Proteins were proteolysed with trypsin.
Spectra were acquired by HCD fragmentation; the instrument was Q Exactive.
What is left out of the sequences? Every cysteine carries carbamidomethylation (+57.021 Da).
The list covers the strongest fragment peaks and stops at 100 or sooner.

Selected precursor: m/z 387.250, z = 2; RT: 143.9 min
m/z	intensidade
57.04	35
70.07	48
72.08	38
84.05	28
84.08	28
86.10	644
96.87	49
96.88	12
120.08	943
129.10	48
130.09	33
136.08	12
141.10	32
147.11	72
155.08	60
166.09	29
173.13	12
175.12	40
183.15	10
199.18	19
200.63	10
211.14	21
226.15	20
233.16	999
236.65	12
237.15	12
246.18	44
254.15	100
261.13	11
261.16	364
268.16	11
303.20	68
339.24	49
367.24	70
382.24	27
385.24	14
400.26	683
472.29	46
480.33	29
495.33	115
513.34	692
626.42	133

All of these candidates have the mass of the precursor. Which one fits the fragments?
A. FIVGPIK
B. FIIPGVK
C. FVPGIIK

B
Matched fragment ions of the b and y series: 4 for A, 8 for B and 2 for C.

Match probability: 99%
Matched peaks:
imm. P: 70.07
imm. V: 72.08
imm. K-NH3: 84.08
imm. L/I: 86.10
imm. F: 120.08
y1-H2O: 129.10
y1-NH3: 130.09
y1: 147.11
int(PG): 155.08
int(IP-CO): 183.15
y4++: 200.63
int(IP): 211.14
a2: 233.16
y2: 246.18
int(PGV): 254.15
b2: 261.16
int(IPG): 268.16
y3: 303.20
int(IPGV): 367.24
y4-H2O: 382.24
y4: 400.26
y5: 513.34
y6: 626.42